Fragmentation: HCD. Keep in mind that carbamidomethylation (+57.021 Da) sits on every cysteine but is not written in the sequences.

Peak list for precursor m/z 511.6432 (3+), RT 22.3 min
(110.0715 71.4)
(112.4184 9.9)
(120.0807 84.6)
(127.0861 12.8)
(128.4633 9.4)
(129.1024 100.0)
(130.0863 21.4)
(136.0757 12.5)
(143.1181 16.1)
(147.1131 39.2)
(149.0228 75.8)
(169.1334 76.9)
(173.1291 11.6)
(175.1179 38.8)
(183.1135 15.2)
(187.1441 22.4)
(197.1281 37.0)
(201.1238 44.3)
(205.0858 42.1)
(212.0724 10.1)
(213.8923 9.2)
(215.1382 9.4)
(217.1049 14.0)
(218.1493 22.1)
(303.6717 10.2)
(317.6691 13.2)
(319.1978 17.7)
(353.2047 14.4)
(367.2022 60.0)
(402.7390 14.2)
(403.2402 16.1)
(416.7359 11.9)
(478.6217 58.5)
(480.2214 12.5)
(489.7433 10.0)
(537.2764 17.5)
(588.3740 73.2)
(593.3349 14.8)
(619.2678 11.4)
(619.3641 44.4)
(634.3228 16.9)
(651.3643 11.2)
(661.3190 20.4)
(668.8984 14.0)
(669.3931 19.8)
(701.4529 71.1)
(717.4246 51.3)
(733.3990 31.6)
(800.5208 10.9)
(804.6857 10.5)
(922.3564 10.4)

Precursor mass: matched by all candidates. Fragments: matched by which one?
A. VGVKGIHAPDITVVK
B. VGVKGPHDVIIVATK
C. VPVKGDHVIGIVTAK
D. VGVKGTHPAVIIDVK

C: VPVKGDHVIGIVTAK. Matched b and y ions per candidate: 3 for A, 3 for B, 13 for C and 2 for D.

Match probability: 99%
Fragment assignments: H immonium = 110.0715, y1-H2O = 129.1024, y1-NH3 = 130.0863, y1 = 147.1131, a2 = 169.1334, b2 = 197.1281, y2-NH3 = 201.1238, y2 = 218.1493, y3 = 319.1978, b7 2+ = 367.2022, b8 2+ = 416.7359, y14 3+ = 478.6217, y6 = 588.3740, y12 2+ = 619.3641, y13 2+ = 668.8984, y7 = 701.4529, y14 2+ = 717.4246, b7 = 733.3990, y8 = 800.5208